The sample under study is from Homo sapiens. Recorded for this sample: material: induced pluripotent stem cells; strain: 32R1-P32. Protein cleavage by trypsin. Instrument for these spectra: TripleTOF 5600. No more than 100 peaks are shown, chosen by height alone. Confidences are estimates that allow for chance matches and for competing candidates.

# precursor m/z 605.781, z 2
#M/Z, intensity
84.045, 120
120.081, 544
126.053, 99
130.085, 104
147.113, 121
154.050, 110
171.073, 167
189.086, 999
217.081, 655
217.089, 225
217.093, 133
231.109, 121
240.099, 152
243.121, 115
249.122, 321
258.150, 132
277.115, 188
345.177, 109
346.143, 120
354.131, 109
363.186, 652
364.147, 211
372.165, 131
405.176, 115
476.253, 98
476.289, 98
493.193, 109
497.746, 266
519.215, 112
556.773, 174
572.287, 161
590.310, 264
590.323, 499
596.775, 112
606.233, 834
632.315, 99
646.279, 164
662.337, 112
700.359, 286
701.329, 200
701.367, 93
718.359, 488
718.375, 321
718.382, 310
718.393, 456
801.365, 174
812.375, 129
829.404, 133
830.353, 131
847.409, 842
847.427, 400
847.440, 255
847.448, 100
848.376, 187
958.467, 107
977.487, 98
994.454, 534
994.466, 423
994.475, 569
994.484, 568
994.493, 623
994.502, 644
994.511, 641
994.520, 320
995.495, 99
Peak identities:
147.113  y1 +K
363.186  y3 +SE
590.310  y5 +NL
718.375  y6 +Q
847.409  y7 +E
994.484  y8 +F
497.746  y8²⁺
217.081  b2 +SE
364.147  b3 +F
493.193  b4 +E
848.376  b7 +QNL
130.085  y1-NH3
258.150  y2-H2O
345.177  y3-H2O
700.359  y6-H2O
829.404  y7-H2O
346.143  b3-H2O
830.353  b7-H2O
189.086  a2
596.775  precursor-H2O²⁺
249.122  int. EF-CO
277.115  int. EF
405.176  int. FEQ
519.215  int. FEQN
84.045  imm E-H2O
120.081  imm F
701.367  y6-H2O isotope
Top hit: SEFEQNLSEK (confidence 99%)
Mods: none
Formula: C51H79N13O21
Calculated mass: 1209.5513 Da
Bond coverage: 6 of 9
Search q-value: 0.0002
Protein: MICOS complex subunit MIC60 (IMMT, Q16891)
Residues: 507-516
Neutral mass: 1209.547 Da